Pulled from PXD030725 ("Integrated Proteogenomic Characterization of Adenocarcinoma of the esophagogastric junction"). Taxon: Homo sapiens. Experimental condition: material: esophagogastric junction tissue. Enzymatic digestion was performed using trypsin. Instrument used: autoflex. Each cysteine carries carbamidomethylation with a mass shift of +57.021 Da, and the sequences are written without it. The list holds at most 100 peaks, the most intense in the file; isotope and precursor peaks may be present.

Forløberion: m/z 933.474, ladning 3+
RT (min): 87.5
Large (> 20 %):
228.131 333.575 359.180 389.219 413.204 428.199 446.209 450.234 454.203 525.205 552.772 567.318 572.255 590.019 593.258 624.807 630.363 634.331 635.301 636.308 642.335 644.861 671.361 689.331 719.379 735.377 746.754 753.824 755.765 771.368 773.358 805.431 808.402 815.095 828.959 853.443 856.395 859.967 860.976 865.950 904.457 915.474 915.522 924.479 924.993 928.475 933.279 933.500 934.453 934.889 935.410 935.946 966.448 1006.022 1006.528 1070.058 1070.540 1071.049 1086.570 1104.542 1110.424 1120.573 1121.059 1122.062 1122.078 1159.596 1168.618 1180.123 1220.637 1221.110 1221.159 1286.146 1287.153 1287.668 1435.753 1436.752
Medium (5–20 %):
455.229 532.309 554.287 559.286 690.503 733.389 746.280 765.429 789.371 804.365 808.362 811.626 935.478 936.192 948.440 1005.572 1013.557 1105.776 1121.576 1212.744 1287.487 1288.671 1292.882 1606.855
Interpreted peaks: 228.131 b2; 359.180 b3; 389.219 int(AVFA); 428.199 b4-H2O; 446.209 b4; 552.772 y10++; 559.286 b5; 642.335 b6-H2O; 733.389 y7; 771.368 b7-H2O; 789.371 b7; 859.967 y16++; 915.474 y17-NH3++; 935.410 b8-NH3; 1070.058 y19++; 1104.542 y10; 1120.573 y20++; 1168.618 y21-NH3++; 1220.637 y22++; 1286.146 y23++; 1435.753 y13; 1436.752 y13 iso1
Proposed peptide: NLMSLTEYQIAVFAIYAHTASEGLR - 90%
Formula: C126H196N32O38S
Matched intensity: 26%
Backbone bonds with an ion: 10 of 24